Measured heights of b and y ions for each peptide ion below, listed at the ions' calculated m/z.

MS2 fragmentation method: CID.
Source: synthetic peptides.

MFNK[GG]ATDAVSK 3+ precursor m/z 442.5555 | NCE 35
{147.113, 3} y1
{234.145, 11} y2
{260.142, 2} y5^2
{279.116, 30} b2
{310.666, 27} y6^2
{318.152, 21} b4^2
{333.213, 20} y3
{346.185, 28} y7^2
{353.671, 50} b5^2
{393.159, 10} b3
{404.250, 49} y4
{461.708, 18} b7^2
{467.254, 10} y8^2
{497.227, 11} b8^2
{519.277, 70} y5
{524.275, 44} y9^2
{546.761, 6} b9^2
{590.277, 18} b10^2
{597.809, 91} y10^2
{620.325, 100} y6
{635.297, 11} b4
{691.362, 18} y7
{706.334, 12} b5
{807.382, 3} b6

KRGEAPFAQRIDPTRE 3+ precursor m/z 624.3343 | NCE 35
{285.203, 1} b2
{471.267, 3} b4
{502.262, 77} y4
{542.305, 2} b5
{571.315, 3} b10^2
{665.349, 1} y11^2
{685.370, 100} b12^2
{700.868, 7} y12^2
{730.373, 2} y6
{784.421, 2} b14^2
{786.426, 1} b7
{793.900, 11} y14^2
{857.463, 2} b8
{862.471, 3} b15^2
{1085.570, 3} y9

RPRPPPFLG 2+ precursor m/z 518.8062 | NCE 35
{189.123, 14} y2
{254.161, 40} b2
{336.192, 7} y3
{351.214, 26} b6^2
{392.229, 5} y7^2
{410.262, 71} b3
{424.748, 60} b7^2
{433.245, 12} y4
{440.756, 31} y8^2
{481.290, 71} b8^2
{507.315, 7} b4
{530.297, 26} y5
{627.350, 100} y6
{701.421, 2} b6
{783.451, 29} y7
{848.489, 2} b7
{880.504, 57} y8

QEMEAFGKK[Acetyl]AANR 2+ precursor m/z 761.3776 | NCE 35
{258.108, 22} b2
{289.162, 5} y2
{360.199, 17} y3
{365.222, 1} y6^2
{389.149, 13} b3
{393.733, 2} y7^2
{431.236, 31} y4
{461.210, 4} b8^2
{467.267, 7} y8^2
{502.785, 18} y9^2
{518.192, 5} b4
{546.263, 3} b9^2
{567.307, 30} y10^2
{589.229, 7} b5
{601.342, 60} y5
{617.300, 2} b11^2
{632.827, 83} y11^2
{674.322, 3} b12^2
{697.348, 70} y12^2
{729.437, 90} y6
{736.297, 14} b6
{786.458, 100} y7
{793.319, 4} b7
{921.413, 9} b8
{933.526, 58} y8
{1004.564, 54} y9
{1091.519, 11} b9
{1133.606, 88} y10
{1162.556, 4} b10
{1233.593, 3} b11
{1264.647, 13} y11
{1347.636, 10} b12
{1393.689, 4} y12

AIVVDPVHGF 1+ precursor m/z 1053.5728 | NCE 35
{360.167, 32} y3
{383.265, 5} b4
{459.235, 6} y4
{498.292, 6} b5
{556.288, 100} y5
{595.345, 10} b6
{671.315, 25} y6
{694.413, 13} b7
{770.383, 23} y7
{831.472, 90} b8
{869.452, 16} y8
{888.494, 91} b9
{982.536, 3} y9

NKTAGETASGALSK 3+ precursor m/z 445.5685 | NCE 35
{234.145, 7} y2
{243.145, 3} b2
{281.663, 7} y6^2
{301.151, 10} b6^2
{317.182, 14} y7^2
{347.229, 3} y3
{351.674, 28} b7^2
{367.706, 24} y8^2
{387.193, 72} b8^2
{415.230, 3} b4
{418.266, 7} y4
{430.709, 62} b9^2
{459.220, 3} b10^2
{475.287, 48} y5
{546.780, 3} y12^2
{551.280, 10} b12^2
{562.320, 100} y6
{594.796, 7} b13^2
{601.294, 24} b6
{633.357, 17} y7
{702.342, 10} b7
{773.379, 3} b8

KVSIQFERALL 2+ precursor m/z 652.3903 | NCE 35
{228.171, 6} b2
{245.186, 3} y2
{315.203, 3} b3
{428.287, 9} b4
{472.324, 11} y4
{495.293, 13} y8^2
{530.301, 20} b9^2
{538.809, 7} y9^2
{556.345, 6} b5
{586.843, 100} b10^2
{588.343, 11} y10^2
{601.367, 9} y5
{703.414, 3} b6
{748.435, 29} y6
{832.456, 10} b7
{876.494, 39} y7
{988.557, 2} b8
{989.578, 20} y8
{1059.595, 5} b9
{1076.610, 79} y9
{1175.678, 21} y10

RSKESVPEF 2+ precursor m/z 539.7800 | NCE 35
{166.086, 4} y1
{295.129, 3} y2
{372.235, 4} b3
{392.182, 72} y3
{392.719, 11} b7^2
{457.241, 50} b8^2
{491.250, 4} y4
{501.278, 8} b4
{588.310, 5} b5
{687.378, 100} b6
{784.431, 2} b7
{913.474, 3} b8
{922.452, 7} y8

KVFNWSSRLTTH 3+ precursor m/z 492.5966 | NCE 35
{156.077, 11} y1
{228.171, 2} b2
{257.124, 3} y2
{358.172, 4} y3
{401.214, 2} y7^2
{425.216, 2} b7^2
{471.256, 8} y4
{503.267, 2} b8^2
{551.275, 14} y9^2
{610.333, 4} b10^2
{624.810, 100} y10^2
{627.357, 2} y5
{660.857, 31} b11^2
{674.344, 91} y11^2
{675.361, 11} b5
{714.389, 3} y6
{801.421, 7} y7
{987.501, 2} y8

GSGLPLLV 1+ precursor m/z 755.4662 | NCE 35
{231.170, 2} y2
{412.219, 2} b5
{441.307, 73} y4
{525.303, 21} b6
{554.391, 2} y5
{611.413, 2} y6
{638.387, 100} b7

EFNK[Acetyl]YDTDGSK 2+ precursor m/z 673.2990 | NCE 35
{234.145, 1} y2
{277.118, 2} b2
{291.166, 8} y3
{391.161, 3} b3
{406.193, 10} y4
{478.222, 4} y8^2
{507.241, 16} y5
{535.243, 28} y9^2
{561.267, 6} b4
{608.778, 1} y10^2
{622.268, 63} y6
{724.330, 4} b5
{785.331, 100} y7
{839.357, 3} b6
{955.437, 13} y8
{1055.432, 2} b8
{1069.480, 11} y9
{1199.485, 2} b10

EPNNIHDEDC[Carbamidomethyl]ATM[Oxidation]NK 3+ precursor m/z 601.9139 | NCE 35
{255.123, 2} y4^2
{261.156, 7} y2
{290.642, 5} y5^2
{370.657, 21} y6^2
{408.191, 16} y3
{410.683, 3} b7^2
{428.170, 11} y7^2
{492.692, 5} y8^2
{509.239, 72} y4
{532.718, 44} b9^2
{550.205, 61} y9^2
{568.273, 2} b5
{580.276, 48} y5
{618.735, 100} y10^2
{675.277, 59} y11^2
{732.298, 20} y12^2
{740.307, 20} y6
{789.320, 10} y13^2
{820.358, 3} b7
{855.333, 8} y7

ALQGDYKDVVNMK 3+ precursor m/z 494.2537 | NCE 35
{185.128, 8} b2
{313.187, 3} b3
{388.701, 1} b7^2
{392.196, 1} y3
{446.214, 2} b8^2
{485.235, 12} b5
{498.763, 2} y8^2
{584.787, 22} y10^2
{590.333, 1} y5
{648.816, 100} y11^2
{705.360, 7} y6

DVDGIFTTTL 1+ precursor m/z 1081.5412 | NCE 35
{387.151, 1} b4
{435.245, 1} y4
{500.235, 7} b5
{582.313, 24} y5
{647.304, 26} b6
{695.397, 1} y6
{748.351, 49} b7
{752.419, 5} y7
{849.399, 57} b8
{867.446, 9} y8
{950.447, 100} b9
{966.514, 1} y9